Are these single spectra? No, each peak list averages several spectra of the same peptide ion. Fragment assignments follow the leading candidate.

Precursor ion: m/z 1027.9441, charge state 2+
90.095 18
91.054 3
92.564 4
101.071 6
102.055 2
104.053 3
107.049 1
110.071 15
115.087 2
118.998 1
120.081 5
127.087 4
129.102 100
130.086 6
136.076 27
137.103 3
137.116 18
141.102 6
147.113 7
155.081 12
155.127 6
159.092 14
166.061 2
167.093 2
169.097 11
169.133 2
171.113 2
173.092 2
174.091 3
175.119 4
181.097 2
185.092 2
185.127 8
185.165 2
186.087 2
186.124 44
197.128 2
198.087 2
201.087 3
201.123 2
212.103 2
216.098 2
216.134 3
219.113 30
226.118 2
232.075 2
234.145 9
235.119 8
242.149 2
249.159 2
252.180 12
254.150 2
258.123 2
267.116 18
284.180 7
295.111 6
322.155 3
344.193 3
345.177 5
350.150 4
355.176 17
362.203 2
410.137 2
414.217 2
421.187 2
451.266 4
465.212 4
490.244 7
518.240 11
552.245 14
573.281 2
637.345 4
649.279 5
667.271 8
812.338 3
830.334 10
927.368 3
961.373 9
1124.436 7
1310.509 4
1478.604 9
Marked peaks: 129.102 y1-18; 136.076 immonium Y; 267.116 a2; 355.176 internal PAW; 159.092 immonium W; 552.245 y5; 518.240 internal PAWY; 830.334 y7; 234.145 y2; 1478.604 y12; 961.373 y8; 667.271 y6; 147.113 y1; 1124.436 y9; 295.111 b2; 101.071 immonium Q; 130.086 y1-17; 649.279 internal PAWYM; 345.177 y3-17; 465.212 y4; 637.345 internal PGKPAW; 451.266 internal PGKPA; 1310.509 y10; 104.053 immonium M; 344.193 y3-18; 216.134 y2-18; 812.338 internal PAWYMY; 414.217 internal MPGK; 362.203 y3; 421.187 internal AWY; 410.137 internal MYD
Assignment: YMPGKPAWYMYDSCQSK (99%)
Mods: none | Formula: C93H131N21O26S3 | Species: Escherichia coli | Order not fixed by the main ion series: Y1-M2, P3-K5, P6-A7

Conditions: The biological material was derived from Escherichia coli. Ions fragmented via HCD.